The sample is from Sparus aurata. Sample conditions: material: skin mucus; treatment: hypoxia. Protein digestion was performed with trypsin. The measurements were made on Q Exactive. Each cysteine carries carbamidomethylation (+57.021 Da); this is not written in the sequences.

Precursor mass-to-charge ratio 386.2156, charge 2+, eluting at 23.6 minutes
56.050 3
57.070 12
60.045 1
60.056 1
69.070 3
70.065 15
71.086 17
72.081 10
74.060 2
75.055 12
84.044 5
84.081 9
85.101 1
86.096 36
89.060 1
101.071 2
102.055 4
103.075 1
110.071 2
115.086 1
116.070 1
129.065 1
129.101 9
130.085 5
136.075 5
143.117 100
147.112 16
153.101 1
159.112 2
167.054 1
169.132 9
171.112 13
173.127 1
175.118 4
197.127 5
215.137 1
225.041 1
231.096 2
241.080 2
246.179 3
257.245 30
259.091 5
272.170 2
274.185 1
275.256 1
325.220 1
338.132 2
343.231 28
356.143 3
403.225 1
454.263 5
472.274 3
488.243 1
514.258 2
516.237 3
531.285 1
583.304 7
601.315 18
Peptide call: GIEEPVK 50%; GLEEPVK 50%
Mass alone cannot separate the I and L versions.
Observed mass: 770.417 Da
Peak annotations under the best match: 70.07 = imm. P, 72.08 = imm. V, 84.04 = imm. E-H2O, 84.08 = imm. K-NH3, 86.10 = imm. L/I, 102.06 = imm. E, 129.10 = y1-H2O, 130.09 = y1-NH3, 143.12 = a2, 147.11 = y1, 153.10 = b2-H2O, 169.13 = int(PV-CO), 171.11 = b2, 197.13 = int(PV), 231.10 = int(EE-CO), 241.08 = int(EE-H2O), 246.18 = y2, 259.09 = int(EE), 325.22 = y3-H2O, 338.13 = int(EEP-H2O), 343.23 = y3, 356.14 = int(EEP), 454.26 = y4-H2O, 472.27 = y4, 583.30 = y5-H2O, 601.32 = y5